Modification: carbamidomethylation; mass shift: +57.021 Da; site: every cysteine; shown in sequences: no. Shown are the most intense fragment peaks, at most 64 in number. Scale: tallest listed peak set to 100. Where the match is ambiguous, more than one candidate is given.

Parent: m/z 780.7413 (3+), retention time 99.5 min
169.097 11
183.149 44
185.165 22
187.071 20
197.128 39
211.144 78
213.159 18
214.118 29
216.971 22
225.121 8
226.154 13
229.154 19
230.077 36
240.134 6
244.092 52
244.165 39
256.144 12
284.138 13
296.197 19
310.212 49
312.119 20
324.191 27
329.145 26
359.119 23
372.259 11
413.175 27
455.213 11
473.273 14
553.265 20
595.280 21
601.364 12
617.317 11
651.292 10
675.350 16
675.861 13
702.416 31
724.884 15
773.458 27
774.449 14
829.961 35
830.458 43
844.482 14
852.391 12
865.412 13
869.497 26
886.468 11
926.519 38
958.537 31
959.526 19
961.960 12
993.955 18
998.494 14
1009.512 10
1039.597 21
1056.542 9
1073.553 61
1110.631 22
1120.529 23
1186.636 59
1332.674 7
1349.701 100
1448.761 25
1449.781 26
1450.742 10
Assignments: 244.165 y_2 +PK | 372.259 y_3 +K | 601.364 y_5 +TQ | 702.416 y_6 +T | 773.458 y_7 +A | 844.482 y_8 +A | 958.537 y_9 +N | 1073.553 y_10 +D | 1186.636 y_11 +L | 1349.701 y_12 +Y | 675.350 y_12++ | 1448.761 y_13 +V | 724.884 y_13++ | 829.961 y_15++ +PL | 225.121 b_2 +[Gln->pyro-Glu]-QI | 324.191 b_3 +V | 553.265 b_5 +ND | 226.154 y_2-H2O | 1056.542 y_10-NH3 | 1332.674 y_12-NH3 | 197.128 a_2 | 296.197 a_3 | 310.212 int. PLV | 329.145 int. VND | 359.119 int. NDE | 455.213 int. DEPL | 473.273 int. PLVY | 830.458 y_15++ 13C
Likeliest peptide: [Gln->pyro-Glu]-QIVNDEPLVYLDNAATTQKPK [very high]
Calculated mass: 2339.2009 Da
Precursor mass error: +0.5 ppm
Explained intensity: 50%
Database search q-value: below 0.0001
Protein match: Cysteine desulfurase (IGS65_006575, A0AAX1K0X7)
Protein positions: 17-37
Protein's organism: Streptococcus mutans
Neutral mass: 2339.202 Da
Residues the ladder does not order: Q1-I2, N4-D5, P7-L8, T17-Q18, P20-K21

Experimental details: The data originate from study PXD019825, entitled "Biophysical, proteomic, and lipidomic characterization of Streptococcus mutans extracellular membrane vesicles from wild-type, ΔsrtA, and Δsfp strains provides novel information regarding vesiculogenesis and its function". In terms of species, the sample is from Streptococcus mutans serotype C. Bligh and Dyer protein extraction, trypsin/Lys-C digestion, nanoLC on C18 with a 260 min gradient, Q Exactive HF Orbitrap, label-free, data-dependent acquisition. Recorded for this sample: material: cytoplasmic membrane; medium: Terleckyj defined medium; genotype: srtA deletion. Protease: trypsin. MS/MS acquired on Q Exactive HF.